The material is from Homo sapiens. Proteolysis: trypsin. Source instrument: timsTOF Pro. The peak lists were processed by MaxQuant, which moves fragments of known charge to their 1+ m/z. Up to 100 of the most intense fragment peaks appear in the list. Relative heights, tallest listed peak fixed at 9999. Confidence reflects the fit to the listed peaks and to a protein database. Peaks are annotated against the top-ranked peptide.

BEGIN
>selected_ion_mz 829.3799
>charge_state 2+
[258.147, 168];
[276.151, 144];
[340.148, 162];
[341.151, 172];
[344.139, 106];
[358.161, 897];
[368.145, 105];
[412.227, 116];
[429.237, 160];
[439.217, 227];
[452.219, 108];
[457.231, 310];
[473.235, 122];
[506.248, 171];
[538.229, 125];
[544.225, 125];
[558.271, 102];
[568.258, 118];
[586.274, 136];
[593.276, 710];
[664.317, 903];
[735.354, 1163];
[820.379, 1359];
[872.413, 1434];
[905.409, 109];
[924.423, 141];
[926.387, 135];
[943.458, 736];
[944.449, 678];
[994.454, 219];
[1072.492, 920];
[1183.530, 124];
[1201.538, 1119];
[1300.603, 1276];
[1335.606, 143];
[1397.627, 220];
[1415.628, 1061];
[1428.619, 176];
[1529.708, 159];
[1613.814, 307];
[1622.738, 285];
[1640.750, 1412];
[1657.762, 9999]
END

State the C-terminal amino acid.
It is lysine (K).

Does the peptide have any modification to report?
Nope.

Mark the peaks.
y(4)	506.248
y(5)	593.276
y(6)	664.317
y(7)	735.354
y(8)	872.413
y(9)	943.458
y(10)	1072.492
y(11)	1201.538
y(12)	1300.603
y(13)	1415.628
b(3)	358.161
b(4)	457.231
b(5)	586.274
b(9)	994.454
y(2)-H2O	258.147
y(11)-H2O	1183.530
y(13)-H2O	1397.627
b(3)-H2O	340.148
b(4)-H2O	439.217
b(5)-H2O	568.258
b(8)-H2O	905.409
a(4)	429.237
p-H2O^2+	820.379
p	1657.762

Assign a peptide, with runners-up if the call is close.
ELDVEEAHAASTEEK - 0.99

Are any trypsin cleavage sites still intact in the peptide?
It has none.

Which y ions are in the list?
y4, y5, y6, y7, y8, y9, y10, y11, y12 and y13.

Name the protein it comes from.
m7GpppX diphosphatase (DCPS, Q96C86), residues 14 to 28.

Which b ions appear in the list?
b3, b4, b5 and b9.